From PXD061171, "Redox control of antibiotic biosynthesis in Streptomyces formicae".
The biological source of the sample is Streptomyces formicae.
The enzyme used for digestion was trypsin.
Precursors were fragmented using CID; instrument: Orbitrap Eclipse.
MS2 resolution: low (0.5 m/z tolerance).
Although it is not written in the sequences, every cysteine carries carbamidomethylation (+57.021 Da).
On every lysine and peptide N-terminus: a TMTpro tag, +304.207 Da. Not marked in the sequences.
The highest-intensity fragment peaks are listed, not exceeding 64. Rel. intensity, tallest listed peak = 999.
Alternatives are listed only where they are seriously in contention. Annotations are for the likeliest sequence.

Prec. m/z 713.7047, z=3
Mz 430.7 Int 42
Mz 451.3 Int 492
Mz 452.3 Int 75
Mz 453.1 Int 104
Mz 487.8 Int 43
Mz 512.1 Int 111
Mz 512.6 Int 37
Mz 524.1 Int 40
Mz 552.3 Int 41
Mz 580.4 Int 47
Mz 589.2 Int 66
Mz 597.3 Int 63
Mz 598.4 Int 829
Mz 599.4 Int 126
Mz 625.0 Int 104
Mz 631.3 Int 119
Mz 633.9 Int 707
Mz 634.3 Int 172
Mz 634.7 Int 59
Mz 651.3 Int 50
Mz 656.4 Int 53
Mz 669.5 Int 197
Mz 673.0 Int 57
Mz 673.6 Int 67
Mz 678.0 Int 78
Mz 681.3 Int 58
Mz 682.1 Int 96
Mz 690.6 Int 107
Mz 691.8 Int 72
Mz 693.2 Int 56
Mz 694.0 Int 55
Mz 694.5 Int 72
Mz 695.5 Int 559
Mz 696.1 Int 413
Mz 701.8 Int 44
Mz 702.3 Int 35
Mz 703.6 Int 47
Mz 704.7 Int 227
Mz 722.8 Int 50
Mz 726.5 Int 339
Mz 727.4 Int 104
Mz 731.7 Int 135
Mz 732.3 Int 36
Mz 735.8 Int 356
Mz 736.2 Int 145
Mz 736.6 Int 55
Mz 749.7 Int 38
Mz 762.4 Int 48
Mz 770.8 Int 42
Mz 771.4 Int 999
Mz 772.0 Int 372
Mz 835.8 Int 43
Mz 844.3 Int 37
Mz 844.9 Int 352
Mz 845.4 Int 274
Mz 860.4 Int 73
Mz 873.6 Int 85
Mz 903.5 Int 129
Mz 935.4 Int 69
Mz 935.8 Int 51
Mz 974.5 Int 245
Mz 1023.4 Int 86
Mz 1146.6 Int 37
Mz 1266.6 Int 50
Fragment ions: {"y1": 451.3, "y1 M+1": 452.3, "b7++": 512.1, "y2-H2O": 580.4, "y2": 598.4, "y2 M+1": 599.4, "b10-H2O++": 625.0, "y9-H2O++": 631.3, "b10++": 633.9, "y3": 669.5, "y4": 726.5, "y4 M+1": 727.4, "b12++": 735.8, "b13++": 771.4, "b14++": 844.9, "b6": 860.4, "y5": 873.6, "b7": 1023.4, "b10": 1266.6}
Call: GTDPNAYGDAFGAFK
How sure: 99%
Modifications: only the fixed ones
Mass error: -0.3 ppm
Bond coverage: 7 of 14
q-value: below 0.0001
Residues whose order the peaks leave open: G1-A6, G8-A10